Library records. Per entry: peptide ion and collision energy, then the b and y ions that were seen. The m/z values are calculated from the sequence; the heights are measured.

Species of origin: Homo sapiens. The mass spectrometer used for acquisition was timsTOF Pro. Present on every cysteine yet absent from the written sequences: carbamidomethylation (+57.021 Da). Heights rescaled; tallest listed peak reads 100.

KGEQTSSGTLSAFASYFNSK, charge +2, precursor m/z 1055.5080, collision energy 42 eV
348.188 38 y3
443.225 76 b4
544.273 68 b5
658.320 44 y5
718.337 79 b7
816.389 15 y7
876.406 49 b9
1234.610 54 y11
1294.627 100 b13
1365.664 13 b14

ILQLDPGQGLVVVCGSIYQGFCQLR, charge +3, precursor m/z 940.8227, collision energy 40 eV
355.234 24 b3
416.262 72 y3
468.318 75 b4
536.256 57 y8++
576.292 59 y4
583.345 61 b5
592.798 59 y9++
664.824 45 y11++
723.361 40 y5
737.419 25 b7
780.382 52 y6
843.908 12 y14++
865.478 36 b8
893.442 44 y15++
908.441 75 y7
922.499 65 b9
1035.583 33 b10
1071.504 75 y8
1119.562 35 y20++
1134.652 100 b11
1184.588 44 y9
1233.617 34 y22++
1233.720 65 b12
1271.620 33 y10
1297.646 48 y23++
1328.642 12 y11
1332.789 11 b13
1488.672 49 y12
1549.841 26 b15
1587.741 11 y13
1686.809 54 y14

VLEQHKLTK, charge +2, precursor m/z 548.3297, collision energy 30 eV
248.160 100 y2
361.245 50 y3
489.340 67 y4
607.320 40 b5
626.398 62 y5
754.457 28 y6
883.500 58 y7
949.547 71 b8

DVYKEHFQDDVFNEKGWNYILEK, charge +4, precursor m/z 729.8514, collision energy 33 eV
386.685 64 b6++
389.239 27 y3
460.219 100 b7++
575.816 92 y9++
581.762 52 b9++
635.304 51 b5
639.275 31 b10++
772.362 45 b6
779.430 34 y6
1022.531 49 y8

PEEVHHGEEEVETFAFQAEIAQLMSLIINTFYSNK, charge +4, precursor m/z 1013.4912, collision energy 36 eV
348.188 36 y3
511.251 100 y4
550.293 45 y9++
587.244 7 b10++
636.778 26 b11++
658.320 68 y5
701.299 17 b12++
715.871 20 y12++
759.367 50 y6
825.358 33 b14++
860.876 24 b15++
871.961 22 y15++
873.410 89 y7
934.410 46 b16++
986.494 46 y8
998.440 30 b17++
1092.572 38 y19++
1098.479 28 b19++
1099.578 14 y9
1155.021 45 b20++
1190.540 33 b21++
1212.662 7 y10
1254.569 27 b22++
1272.549 51 b11
1299.694 33 y11
1311.111 52 b23++
1390.204 7 y24++
1420.148 7 b25++
1430.735 28 y12
1476.690 36 b26++
1533.232 23 b27++
1671.877 7 y14

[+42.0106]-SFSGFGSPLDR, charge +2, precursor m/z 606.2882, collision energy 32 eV
277.118 100 b2
568.240 54 b5
587.315 53 y5
791.405 38 y7
935.458 88 y9
1082.526 20 y10

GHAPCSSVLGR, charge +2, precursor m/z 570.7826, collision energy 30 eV
195.088 60 b2
266.125 63 b3
345.224 38 y3
531.325 28 y5
618.357 51 y6
697.272 17 b7
778.388 12 y7
875.440 100 y8
946.477 19 y9